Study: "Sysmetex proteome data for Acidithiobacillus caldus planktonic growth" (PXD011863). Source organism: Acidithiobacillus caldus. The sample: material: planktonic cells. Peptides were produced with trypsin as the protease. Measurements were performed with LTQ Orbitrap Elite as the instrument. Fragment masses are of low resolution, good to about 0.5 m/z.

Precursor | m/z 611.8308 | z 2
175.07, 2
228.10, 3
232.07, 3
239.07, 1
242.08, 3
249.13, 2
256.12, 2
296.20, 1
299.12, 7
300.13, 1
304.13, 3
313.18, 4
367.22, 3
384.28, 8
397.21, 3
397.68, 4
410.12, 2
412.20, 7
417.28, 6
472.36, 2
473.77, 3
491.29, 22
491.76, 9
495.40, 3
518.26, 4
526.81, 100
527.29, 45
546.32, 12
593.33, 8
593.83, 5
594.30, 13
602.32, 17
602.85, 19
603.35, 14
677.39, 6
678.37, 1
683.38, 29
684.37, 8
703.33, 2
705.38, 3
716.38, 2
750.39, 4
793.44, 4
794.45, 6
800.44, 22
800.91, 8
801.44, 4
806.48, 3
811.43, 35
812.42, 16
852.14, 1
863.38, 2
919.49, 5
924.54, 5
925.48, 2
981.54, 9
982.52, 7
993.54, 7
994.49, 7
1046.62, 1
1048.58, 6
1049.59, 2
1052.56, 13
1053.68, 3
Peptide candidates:
#1 AVAGIQHEIER (prob. 99%)
Modified residues: none
Molecular formula: C52H87N17O17
Monoisotopic mass: 1221.6466 Da
Error: +0.4 ppm
Matched intensity: 62%
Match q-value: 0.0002
Annotation:
175.07, 2 = unassigned
228.10, 3 = unassigned
232.07, 3 = unassigned
239.07, 1 = unassigned
242.08, 3 = b3
249.13, 2 = unassigned
256.12, 2 = unassigned
296.20, 1 = unassigned
299.12, 7 = b4
300.13, 1 = unassigned
304.13, 3 = y2
313.18, 4 = unassigned
367.22, 3 = unassigned
384.28, 8 = a5
397.21, 3 = unassigned
397.68, 4 = unassigned
410.12, 2 = unassigned
412.20, 7 = b5
417.28, 6 = y3
472.36, 2 = unassigned
473.77, 3 = unassigned
491.29, 22 = y8++
491.76, 9 = unassigned
495.40, 3 = unassigned
518.26, 4 = unassigned
526.81, 100 = y9++
527.29, 45 = unassigned
546.32, 12 = y4
593.33, 8 = unassigned
593.83, 5 = unassigned
594.30, 13 = unassigned
602.32, 17 = unassigned
602.85, 19 = parent-H2O++
603.35, 14 = unassigned
677.39, 6 = b7
678.37, 1 = b7 13C
683.38, 29 = y5
684.37, 8 = y5 13C
703.33, 2 = unassigned
705.38, 3 = unassigned
716.38, 2 = unassigned
750.39, 4 = unassigned
793.44, 4 = y6-H2O
794.45, 6 = y6-NH3
800.44, 22 = unassigned
800.91, 8 = unassigned
801.44, 4 = unassigned
806.48, 3 = b8
811.43, 35 = y6
812.42, 16 = y6 13C
852.14, 1 = unassigned
863.38, 2 = unassigned
919.49, 5 = b9
924.54, 5 = y7
925.48, 2 = y7 13C
981.54, 9 = y8
982.52, 7 = y8 13C
993.54, 7 = unassigned
994.49, 7 = unassigned
1046.62, 1 = unassigned
1048.58, 6 = b10
1049.59, 2 = b10 13C
1052.56, 13 = y9
1053.68, 3 = y9 13C